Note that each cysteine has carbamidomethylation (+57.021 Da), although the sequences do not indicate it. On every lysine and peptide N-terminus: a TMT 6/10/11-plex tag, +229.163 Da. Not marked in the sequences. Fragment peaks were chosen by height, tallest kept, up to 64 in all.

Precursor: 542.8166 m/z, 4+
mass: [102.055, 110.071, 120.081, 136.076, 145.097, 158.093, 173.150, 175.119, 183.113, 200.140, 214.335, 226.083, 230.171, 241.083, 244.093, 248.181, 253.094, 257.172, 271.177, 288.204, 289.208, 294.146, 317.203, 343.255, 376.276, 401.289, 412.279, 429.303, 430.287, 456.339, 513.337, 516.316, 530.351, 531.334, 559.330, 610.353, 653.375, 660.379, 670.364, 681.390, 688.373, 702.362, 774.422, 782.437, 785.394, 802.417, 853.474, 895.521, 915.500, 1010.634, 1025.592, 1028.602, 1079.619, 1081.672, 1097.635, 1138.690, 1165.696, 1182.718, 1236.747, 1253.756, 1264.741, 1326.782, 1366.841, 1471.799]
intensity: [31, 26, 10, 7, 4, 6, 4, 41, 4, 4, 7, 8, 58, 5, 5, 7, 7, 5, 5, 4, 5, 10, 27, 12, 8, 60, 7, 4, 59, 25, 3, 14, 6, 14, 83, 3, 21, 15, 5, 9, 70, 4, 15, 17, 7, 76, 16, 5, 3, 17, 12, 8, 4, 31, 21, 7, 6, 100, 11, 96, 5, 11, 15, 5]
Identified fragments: 1182.718: y8; 1253.756: y9; 559.330: b3; 802.417: b5; 688.373: b4; 401.289: y3; 430.287: b2; 230.171: cleaved tag; 175.119: y1; 102.055: E immonium; 1081.672: y7; 317.203: b1; 110.071: H immonium; 653.375: y5; 1010.634: y6; 774.422: a5; 660.379: a4; 1366.841: y10; 531.334: a3; 516.316: y4; 681.390: internal-AKHD; 226.083: internal-EN-H2O; 253.094: internal-HD; 412.279: b2-H2O; 785.394: b5-NH3; 1165.696: y8-NH3; 530.351: internal-TAK; 158.093: y1-NH3; 271.177: y2-NH3; 289.208: a1; 244.093: internal-EN; 670.364: b4-H2O; 288.204: y2; 429.303: internal-AK; 610.353: internal-KHD; 915.500: b6
Best candidate: SLEENLATAKHDLLR (confidence 99%)
Modifications: only the fixed ones | Calculated mass: 2167.2367 Da | Intensity explained: 80% | Backbone bonds with an ion: 14 of 14 | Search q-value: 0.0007 | Taxon: Homo sapiens | Precursor neutral mass: 2167.237 Da

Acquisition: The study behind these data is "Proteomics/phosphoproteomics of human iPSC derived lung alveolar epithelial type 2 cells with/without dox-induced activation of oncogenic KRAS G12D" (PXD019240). Sample species: Homo sapiens. The protein sample was treated with trypsin for digestion. Instrument | Q Exactive HF-X. Multiply charged fragments may be listed at their singly charged m/z, since the data were charge-deconvoluted.